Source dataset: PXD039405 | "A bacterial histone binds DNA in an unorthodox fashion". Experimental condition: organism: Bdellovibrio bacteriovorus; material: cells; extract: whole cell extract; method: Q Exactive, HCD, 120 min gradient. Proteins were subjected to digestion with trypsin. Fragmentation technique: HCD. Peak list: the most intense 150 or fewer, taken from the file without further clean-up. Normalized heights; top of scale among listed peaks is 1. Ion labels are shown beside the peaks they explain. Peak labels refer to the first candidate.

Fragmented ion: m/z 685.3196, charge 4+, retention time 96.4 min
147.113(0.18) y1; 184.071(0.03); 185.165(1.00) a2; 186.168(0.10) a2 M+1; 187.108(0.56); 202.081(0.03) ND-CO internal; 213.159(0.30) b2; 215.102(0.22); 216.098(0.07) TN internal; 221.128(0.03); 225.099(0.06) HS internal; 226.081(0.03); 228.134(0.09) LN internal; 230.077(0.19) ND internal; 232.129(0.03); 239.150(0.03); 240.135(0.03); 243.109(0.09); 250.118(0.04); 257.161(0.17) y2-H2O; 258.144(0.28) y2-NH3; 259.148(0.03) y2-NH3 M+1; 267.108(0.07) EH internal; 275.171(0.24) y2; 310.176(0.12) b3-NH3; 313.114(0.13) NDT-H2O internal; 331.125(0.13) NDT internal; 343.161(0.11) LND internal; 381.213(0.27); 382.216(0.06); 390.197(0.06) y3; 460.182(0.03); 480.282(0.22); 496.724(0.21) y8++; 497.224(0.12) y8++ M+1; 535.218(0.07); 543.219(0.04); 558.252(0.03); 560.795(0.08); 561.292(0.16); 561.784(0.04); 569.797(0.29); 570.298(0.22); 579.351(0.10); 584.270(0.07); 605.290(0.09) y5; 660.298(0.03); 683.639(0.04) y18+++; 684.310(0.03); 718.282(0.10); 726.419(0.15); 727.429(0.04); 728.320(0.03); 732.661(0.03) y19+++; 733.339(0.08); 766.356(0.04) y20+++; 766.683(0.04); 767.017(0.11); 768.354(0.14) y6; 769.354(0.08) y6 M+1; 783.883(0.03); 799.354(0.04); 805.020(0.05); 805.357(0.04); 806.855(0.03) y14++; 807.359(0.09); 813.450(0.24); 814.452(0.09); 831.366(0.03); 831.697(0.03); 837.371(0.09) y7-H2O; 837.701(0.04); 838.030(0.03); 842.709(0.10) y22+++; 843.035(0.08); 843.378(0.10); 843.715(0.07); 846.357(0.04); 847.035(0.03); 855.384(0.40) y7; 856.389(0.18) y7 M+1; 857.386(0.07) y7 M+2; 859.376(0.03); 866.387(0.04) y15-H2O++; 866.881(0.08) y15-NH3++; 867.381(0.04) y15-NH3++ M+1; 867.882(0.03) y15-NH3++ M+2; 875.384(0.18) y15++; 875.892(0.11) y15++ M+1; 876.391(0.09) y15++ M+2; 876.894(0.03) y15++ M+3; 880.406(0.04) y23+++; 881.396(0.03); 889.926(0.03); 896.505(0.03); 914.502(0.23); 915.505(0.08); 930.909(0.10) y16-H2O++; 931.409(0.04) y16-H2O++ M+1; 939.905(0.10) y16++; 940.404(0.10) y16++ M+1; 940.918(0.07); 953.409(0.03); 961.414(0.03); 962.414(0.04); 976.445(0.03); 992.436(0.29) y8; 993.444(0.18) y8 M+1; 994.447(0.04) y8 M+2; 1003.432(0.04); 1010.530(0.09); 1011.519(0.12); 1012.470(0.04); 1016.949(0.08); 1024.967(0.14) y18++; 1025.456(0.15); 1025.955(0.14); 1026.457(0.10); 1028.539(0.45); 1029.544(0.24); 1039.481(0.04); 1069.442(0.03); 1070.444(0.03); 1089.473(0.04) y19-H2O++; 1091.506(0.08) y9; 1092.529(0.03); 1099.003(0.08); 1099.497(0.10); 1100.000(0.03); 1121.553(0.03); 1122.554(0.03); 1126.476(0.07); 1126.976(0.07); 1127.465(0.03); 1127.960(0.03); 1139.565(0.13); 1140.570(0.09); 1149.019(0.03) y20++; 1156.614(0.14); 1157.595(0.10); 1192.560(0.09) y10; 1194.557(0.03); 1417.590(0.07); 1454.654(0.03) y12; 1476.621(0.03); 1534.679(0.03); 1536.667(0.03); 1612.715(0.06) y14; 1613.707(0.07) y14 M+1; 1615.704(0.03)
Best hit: VLNDTFGIEHGTMMTVHSYTNDQK, more likely than not, 75%; else VLNESFGIEHGTMMTVHSYTNDQK, less likely, 25%
The evidence is split between these peptides.